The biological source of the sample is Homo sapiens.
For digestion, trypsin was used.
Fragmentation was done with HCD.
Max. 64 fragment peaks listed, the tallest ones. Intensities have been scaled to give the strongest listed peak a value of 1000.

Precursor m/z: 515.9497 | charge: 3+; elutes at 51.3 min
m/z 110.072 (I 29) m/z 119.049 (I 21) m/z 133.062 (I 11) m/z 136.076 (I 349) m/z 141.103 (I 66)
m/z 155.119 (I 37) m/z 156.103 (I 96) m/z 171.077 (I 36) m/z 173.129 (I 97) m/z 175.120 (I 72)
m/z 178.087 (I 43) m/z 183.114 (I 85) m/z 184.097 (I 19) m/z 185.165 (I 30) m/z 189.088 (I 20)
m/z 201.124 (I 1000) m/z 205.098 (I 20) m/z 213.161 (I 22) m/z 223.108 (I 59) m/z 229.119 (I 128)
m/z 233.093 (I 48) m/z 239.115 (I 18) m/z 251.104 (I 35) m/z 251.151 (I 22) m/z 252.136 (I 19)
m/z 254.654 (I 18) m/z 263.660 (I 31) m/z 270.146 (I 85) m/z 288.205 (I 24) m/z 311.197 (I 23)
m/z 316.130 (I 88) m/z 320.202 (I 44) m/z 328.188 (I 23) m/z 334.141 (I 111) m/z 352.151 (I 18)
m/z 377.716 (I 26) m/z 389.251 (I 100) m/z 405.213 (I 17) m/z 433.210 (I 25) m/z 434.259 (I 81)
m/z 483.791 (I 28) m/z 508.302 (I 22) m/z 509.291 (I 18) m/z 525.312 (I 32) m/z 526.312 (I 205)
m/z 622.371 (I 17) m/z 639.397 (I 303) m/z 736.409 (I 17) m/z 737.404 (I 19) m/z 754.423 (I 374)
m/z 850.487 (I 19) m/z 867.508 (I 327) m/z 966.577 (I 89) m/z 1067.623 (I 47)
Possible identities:
- DIYSTVIDIHTLR 0.99
PTMs: none
Calculated mass: 1544.8199 Da
Mass error: +4.8 ppm
Intensity explained: 84%
Bond coverage: 10 of 12
Species: Homo sapiens
Fragment matches: Imm-H = 110.072, Imm-Y = 136.076, internal ST-H2O = 171.077, y1 = 175.120, internal VI-CO = 185.165, internal ST = 189.088, a2 = 201.124, internal VI = 213.161, internal YS-CO = 223.108, b2 = 229.119, internal YS-H2O = 233.093, internal HT = 239.115, internal YS = 251.104, internal IH = 251.151, y4-H2O++ = 254.654, y4++ = 263.660, y2 = 288.205, y5-H2O++ = 311.197, y5++ = 320.202, internal VID = 328.188, internal YST-H2O = 334.141, internal YST = 352.151, y6++ = 377.716, y3 = 389.251, y7++ = 434.259, y8++ = 483.791, y4-H2O = 508.302, y9-H2O++ = 525.312, y4 = 526.312, y5-NH3 = 622.371, y5 = 639.397, y6-H2O = 736.409, y6-NH3 = 737.404, y6 = 754.423, y7-NH3 = 850.487, y7 = 867.508, y8 = 966.577, y9 = 1067.623